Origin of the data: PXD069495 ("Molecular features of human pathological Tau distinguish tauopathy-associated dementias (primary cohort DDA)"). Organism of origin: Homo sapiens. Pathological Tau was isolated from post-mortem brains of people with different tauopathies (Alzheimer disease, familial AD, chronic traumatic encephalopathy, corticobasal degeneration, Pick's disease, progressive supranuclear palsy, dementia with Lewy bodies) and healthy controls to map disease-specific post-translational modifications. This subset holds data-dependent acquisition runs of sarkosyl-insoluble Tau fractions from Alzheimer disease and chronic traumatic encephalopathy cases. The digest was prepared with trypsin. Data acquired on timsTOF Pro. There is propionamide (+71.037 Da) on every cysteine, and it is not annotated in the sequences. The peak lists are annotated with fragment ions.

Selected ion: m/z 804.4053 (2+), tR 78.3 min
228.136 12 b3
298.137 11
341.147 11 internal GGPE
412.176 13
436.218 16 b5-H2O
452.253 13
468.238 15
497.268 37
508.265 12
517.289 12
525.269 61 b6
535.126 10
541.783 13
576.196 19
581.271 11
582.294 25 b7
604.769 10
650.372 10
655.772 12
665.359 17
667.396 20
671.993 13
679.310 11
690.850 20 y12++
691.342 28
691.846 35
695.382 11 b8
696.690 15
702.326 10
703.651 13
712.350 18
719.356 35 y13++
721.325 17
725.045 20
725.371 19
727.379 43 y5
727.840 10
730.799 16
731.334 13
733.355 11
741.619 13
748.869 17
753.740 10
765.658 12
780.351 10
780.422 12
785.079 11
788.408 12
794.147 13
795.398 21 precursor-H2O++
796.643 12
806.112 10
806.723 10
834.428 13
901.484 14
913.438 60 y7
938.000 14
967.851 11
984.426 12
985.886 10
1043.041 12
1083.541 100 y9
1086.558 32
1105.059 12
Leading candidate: LGGPEAGLGEYLFER (probable, 90%)
Modifications: none; Mass error: -1.9 ppm; Backbone bonds with an ion: 6 of 14; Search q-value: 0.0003; Organism: Homo sapiens; Neutral mass: 1606.796 Da; Residues the ladder does not order: L1-G2, P4-A6, G9-E10, Y11-R15